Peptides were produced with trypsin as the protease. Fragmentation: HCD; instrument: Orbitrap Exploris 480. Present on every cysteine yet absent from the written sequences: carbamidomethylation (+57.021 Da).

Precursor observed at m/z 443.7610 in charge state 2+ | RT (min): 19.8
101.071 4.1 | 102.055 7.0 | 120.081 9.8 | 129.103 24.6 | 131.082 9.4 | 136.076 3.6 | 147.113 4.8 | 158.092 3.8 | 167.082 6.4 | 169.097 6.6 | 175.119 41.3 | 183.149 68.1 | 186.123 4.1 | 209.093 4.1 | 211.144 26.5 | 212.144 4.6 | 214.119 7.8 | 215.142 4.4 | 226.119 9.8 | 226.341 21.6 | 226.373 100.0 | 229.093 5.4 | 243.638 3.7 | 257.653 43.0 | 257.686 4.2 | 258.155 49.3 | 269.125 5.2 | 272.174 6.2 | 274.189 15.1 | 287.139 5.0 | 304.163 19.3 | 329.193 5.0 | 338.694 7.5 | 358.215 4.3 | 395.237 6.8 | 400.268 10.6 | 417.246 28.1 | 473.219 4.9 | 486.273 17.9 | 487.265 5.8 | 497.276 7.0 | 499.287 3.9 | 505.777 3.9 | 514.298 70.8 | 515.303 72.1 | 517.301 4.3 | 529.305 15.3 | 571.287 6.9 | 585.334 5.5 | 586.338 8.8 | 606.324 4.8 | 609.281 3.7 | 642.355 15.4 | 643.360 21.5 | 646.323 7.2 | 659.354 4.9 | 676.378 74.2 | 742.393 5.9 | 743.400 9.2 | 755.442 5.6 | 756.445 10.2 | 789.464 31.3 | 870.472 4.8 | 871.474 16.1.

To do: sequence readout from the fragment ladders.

The neutral mass is 885.507 Da for the 2+ precursor at m/z 443.7610.

We read the y series from the C-terminus, starting from water plus a proton (19.018):
y1 175.119: +156.101 = R
y2 272.174: +97.055 = P
y3 400.268: +128.094 = K
y4 529.305: +129.037 = E
y5 676.378: +147.073 = F
y6 789.464: +113.086 = L/I
The gap from the last y ion to the whole peptide (MH+) is 97.05, which corresponds to P

b series from the N-terminal end, starting value H+ (1.007):
b2 211.144: +210.137 = possibly L/I + P
b3 358.215: +147.071 = F
b4 487.265: +129.050 = E
From the last b ion up to MH+ less water: 381.24 = residues left unassigned

The matched peptide is PLFEKPR, calculated mass 885.507 Da. These steps cannot tell L from I.

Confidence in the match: firm, 99%
Fragment assignments: 102.055 immonium E, 120.081 immonium F, 158.092 y1-NH3, 175.119 y1, 183.149 a2, 211.144 b2, 272.174 y2, 338.694 y5²⁺, 358.215 b3, 395.237 y6²⁺, 400.268 y3, 487.265 b4, 529.305 y4, 659.354 y5-NH3, 676.378 y5, 789.464 y6